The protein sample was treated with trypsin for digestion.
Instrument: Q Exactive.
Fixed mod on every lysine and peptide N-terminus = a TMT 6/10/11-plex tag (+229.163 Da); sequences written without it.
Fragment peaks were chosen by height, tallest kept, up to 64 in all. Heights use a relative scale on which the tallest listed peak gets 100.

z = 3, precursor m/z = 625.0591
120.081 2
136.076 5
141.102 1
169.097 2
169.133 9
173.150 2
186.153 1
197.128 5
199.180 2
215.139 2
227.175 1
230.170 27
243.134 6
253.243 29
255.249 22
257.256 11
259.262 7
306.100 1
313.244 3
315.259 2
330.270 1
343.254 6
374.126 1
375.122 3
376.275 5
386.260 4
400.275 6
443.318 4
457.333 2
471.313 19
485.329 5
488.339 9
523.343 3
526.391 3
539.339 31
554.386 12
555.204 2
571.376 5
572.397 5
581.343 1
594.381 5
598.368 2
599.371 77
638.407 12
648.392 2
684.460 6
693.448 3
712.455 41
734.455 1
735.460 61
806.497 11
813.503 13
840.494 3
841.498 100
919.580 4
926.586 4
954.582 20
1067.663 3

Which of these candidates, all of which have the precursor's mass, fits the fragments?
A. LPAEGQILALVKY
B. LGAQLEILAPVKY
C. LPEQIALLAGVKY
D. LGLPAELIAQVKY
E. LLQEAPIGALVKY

B

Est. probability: 0.99
Peak identities: {"imm(Y)": 136.076, "int. AP-CO": 141.102, "int. AP": 169.097, "int. PV-CO": 169.133, "int. PV": 197.128, "int. IL-CO": 199.180, "int. LE-CO": 215.139, "int. IL": 227.175, "whole tag": 230.170, "int. LE": 243.134, "a1": 315.259, "b1": 343.254, "b2": 400.275, "a3": 443.318, "int. VK": 457.333, "b3": 471.313, "y2": 539.339, "int. PVK": 554.386, "a4": 571.376, "b4": 599.371, "y3": 638.407, "a5": 684.460, "b5": 712.455, "y4": 735.460, "y5": 806.497, "a6": 813.503, "b6": 841.498, "y6": 919.580, "a7": 926.586, "b7": 954.582, "b8": 1067.663}